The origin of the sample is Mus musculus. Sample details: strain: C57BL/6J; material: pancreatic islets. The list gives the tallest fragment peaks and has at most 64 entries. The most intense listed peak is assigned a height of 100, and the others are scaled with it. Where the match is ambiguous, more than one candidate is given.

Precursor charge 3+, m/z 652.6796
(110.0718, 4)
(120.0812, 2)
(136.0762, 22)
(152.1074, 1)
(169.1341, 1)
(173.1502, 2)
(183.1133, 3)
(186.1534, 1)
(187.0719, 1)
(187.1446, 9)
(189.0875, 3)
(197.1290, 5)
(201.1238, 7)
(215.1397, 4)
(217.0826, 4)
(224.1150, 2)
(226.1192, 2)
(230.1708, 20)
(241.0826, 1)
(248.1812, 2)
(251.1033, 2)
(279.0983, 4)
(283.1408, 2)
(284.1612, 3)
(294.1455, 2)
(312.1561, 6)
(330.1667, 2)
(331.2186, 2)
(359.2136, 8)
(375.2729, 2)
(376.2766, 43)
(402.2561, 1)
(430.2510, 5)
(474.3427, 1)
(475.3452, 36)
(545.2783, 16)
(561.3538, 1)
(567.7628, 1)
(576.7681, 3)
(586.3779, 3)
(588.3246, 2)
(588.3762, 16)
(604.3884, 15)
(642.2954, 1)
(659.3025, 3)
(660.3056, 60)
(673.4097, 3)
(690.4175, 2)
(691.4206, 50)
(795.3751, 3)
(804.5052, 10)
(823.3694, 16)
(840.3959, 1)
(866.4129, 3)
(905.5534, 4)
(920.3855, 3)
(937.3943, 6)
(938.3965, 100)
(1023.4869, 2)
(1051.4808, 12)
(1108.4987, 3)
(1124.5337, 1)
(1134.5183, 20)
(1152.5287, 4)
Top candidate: (tmt)-EADDYN(deam)LTISEVK(tmt)
Probability: 99%
Mods: a TMT 6/10/11-plex tag on the N-terminus, deamidation on N6 and a TMT 6/10/11-plex tag on K13 | Molecular formula: C80[13C]8H140N16[15N]2O31 | Theoretical neutral mass: 1955.0141 Da | Mass error: +1.5 ppm | Intensity explained: 88% | Taxon: Mus musculus | Measured neutral mass: 1955.017 Da | Order not fixed by the main ion series: none
Peak labels: 136.0762 imm. Y, 183.1133 int. IS-H2O, 187.0719 int. AD, 187.1446 int. LT-CO, 189.0875 int. SE-CO, 197.1290 int. LT-H2O, 201.1238 int. IS, 215.1397 int. LT, 217.0826 int. SE, 230.1708 cleaved tag, 251.1033 int. DY-CO, 279.0983 int. DY, 312.1561 int. N(deam)LT-H2O, 330.1667 int. N(deam)LT, 331.2186 a1, 359.2136 b1, 376.2766 y1, 402.2561 a2, 430.2510 b2, 475.3452 y2, 545.2783 b3, 586.3779 y3-H2O, 604.3884 y3, 642.2954 b4-H2O, 660.3056 b4, 673.4097 y4-H2O, 691.4206 y4, 795.3751 a5, 804.5052 y5, 823.3694 b5, 905.5534 y6, 920.3855 b6-H2O, 938.3965 b6, 1023.4869 a7, 1051.4808 b7, 1124.5337 a8, 1134.5183 b8-H2O, 1152.5287 b8